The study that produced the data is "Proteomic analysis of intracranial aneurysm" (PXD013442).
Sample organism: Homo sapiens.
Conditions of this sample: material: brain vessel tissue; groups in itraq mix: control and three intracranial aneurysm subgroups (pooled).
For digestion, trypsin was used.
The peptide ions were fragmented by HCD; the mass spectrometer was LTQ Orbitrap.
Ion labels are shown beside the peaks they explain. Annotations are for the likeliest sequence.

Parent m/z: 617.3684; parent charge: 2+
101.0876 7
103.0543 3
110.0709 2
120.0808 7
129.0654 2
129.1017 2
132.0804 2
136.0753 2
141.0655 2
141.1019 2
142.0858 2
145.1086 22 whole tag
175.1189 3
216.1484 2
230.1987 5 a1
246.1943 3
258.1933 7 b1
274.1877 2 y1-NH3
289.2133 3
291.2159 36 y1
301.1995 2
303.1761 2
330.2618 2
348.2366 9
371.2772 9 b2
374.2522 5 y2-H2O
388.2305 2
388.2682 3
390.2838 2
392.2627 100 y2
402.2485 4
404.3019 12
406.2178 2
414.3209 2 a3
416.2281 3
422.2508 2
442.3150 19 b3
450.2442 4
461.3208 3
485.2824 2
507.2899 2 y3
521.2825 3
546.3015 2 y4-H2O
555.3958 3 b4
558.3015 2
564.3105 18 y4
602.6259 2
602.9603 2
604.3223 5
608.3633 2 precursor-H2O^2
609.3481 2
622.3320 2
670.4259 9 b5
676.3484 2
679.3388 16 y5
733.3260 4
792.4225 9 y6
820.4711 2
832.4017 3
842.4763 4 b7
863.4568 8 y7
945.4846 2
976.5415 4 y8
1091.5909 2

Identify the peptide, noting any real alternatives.
(itraq4)-IIALDGDTK(itraq4)
Conf.: 0.99

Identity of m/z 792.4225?
The peak at m/z 792.4225 is the ion y6, which here means the last 6 residues (LDGDTK), charge 1+.